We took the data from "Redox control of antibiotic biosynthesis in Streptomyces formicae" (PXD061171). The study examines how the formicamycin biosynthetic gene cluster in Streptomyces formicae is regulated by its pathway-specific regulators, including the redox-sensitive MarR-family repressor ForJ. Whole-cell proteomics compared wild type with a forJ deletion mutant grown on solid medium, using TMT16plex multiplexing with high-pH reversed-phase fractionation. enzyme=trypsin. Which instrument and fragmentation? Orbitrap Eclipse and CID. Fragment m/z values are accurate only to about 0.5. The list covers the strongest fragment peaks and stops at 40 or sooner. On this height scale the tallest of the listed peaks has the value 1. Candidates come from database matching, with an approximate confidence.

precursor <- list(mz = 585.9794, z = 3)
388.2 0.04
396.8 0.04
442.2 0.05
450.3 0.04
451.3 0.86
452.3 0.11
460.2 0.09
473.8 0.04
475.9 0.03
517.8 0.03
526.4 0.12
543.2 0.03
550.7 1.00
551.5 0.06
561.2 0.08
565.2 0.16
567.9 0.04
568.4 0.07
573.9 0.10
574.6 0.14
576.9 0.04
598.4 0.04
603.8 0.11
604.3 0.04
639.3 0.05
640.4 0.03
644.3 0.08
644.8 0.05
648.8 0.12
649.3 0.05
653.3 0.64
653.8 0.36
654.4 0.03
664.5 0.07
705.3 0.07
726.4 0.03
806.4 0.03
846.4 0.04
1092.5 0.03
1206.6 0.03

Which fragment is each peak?
y1 451.3, y3 664.5, y4(2+) 396.8, y6(2+) 475.9, y7(2+) 526.4, y9(2+) 598.4, y10(2+) 648.8, b4 460.2, b5 561.2, b7 705.3, b8 806.4, b11 1092.5, b12 1206.6, b12(2+) 603.8, b13(2+) 653.3, b4-H2O 442.2, b5-H2O 543.2, b10-H2O(2+) 473.8, b13-H2O(2+) 644.3, y1 13C 452.3

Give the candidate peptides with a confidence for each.
LC[Carbamidomethyl]SVTGSTSAQNVK[TMTpro]
Match probability: 99%

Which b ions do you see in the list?
b4, b5, b7, b8, b11, b12 and b13.

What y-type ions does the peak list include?
y1, y3, y4, y6, y7, y9 and y10.